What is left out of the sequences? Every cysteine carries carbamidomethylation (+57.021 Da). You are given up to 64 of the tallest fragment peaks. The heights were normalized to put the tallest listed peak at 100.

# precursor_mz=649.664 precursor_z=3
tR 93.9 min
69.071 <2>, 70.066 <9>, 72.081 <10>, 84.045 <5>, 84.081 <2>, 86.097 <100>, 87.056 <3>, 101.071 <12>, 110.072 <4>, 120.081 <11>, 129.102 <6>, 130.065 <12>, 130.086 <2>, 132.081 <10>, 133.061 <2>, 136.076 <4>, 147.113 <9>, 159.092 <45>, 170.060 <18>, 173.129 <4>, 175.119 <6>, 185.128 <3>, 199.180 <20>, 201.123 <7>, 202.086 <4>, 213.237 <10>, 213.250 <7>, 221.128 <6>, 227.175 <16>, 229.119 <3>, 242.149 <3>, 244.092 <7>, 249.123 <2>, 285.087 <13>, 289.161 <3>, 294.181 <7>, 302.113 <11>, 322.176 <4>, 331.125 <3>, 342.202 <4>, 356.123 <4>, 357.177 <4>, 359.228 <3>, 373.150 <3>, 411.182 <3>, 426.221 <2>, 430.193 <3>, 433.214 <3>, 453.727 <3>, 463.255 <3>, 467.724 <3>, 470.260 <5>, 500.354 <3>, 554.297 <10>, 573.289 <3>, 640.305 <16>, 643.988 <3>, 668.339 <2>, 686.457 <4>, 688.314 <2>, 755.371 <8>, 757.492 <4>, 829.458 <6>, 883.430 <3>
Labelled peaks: {"147.113": "y1", "294.181": "y2", "554.297": "y4", "668.339": "y5", "755.371": "y6", "883.430": "y7", "302.113": "b2", "373.150": "b3", "129.102": "y1-H2O", "130.086": "y1-NH3", "433.214": "y7-H2O 2+", "643.988": "prec-NH3 3+", "185.128": "internal-AL", "199.180": "internal-LI-CO", "227.175": "internal-LI", "242.149": "internal-IQ", "70.066": "P immonium", "84.045": "Q-NH3 immonium", "84.081": "K-NH3 immonium", "86.097": "L/I immonium", "87.056": "N immonium", "101.071": "Q immonium", "110.072": "H immonium", "120.081": "F immonium", "136.076": "Y immonium", "159.092": "W immonium"}
Proposed peptide: WDALTHGGLIQSNPYFK 0.99
Mods: none; Formula: C91H131N23O25; Explained intensity: 59%; Backbone bonds with an ion: 8 of 16; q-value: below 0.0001; Protein: Heparinase II/III family protein (CNAG_01854, J9VZG6); Residues: 214-230; Residues whose order the peaks leave open: W1-D2, L4-I10, P14-Y15

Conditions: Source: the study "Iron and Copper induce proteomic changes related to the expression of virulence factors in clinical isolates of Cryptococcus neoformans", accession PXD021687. Sample source (organism): Cryptococcus neoformans VNI. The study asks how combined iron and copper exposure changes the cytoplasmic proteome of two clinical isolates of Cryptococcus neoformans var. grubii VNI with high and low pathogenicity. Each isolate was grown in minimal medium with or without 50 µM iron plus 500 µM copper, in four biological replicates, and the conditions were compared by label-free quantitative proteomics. Sample details: strain: clinical isolate 2807 (VNI); material: cytoplasmic protein extract of yeast cells; medium: minimal medium. The protease here was trypsin. Instrument of acquisition: Q Exactive HF.